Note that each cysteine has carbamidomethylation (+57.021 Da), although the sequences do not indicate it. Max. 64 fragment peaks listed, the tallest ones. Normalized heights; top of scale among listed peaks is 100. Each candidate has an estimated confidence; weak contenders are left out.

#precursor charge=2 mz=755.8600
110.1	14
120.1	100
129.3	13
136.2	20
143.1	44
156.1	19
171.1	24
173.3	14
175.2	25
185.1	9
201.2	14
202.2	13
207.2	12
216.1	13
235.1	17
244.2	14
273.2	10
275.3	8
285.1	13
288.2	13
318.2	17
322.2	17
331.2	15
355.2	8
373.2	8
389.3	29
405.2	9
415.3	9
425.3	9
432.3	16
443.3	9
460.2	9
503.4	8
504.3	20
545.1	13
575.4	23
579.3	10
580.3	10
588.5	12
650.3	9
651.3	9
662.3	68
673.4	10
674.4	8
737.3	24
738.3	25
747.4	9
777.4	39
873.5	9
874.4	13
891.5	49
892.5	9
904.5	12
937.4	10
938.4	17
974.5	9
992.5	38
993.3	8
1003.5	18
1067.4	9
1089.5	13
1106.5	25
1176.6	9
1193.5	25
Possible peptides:
1) GIFSNTNDSADTLR: secure
Mods: none | Mass error: -0.3 ppm | Bonds covered: 12 of 13 | Residues the ladder does not order: G1-I2
Fragment assignments: [(120.1, "F immonium"), (143.1, "a2"), (171.1, "b2"), (175.2, "y1"), (288.2, "y2"), (318.2, "b3"), (389.3, "y3"), (405.2, "b4"), (504.3, "y4"), (575.4, "y5"), (662.3, "y6"), (777.4, "y7"), (873.5, "y8-18"), (874.4, "y8-17"), (891.5, "y8"), (892.5, "y8 M+1"), (974.5, "y9-18"), (992.5, "y9"), (993.3, "y9 M+1"), (1089.5, "y10-17"), (1106.5, "y10"), (1176.6, "y11-17"), (1193.5, "y11")]

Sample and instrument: Sample: Salmonella phage SPN3US. Sample conditions: material: cells; medium: M9CA medium with glucose. Proteins were cut into peptides with trypsin. Tandem mass spectra were obtained on Orbitrap Fusion Lumos. Fragment m/z values are accurate only to about 0.5.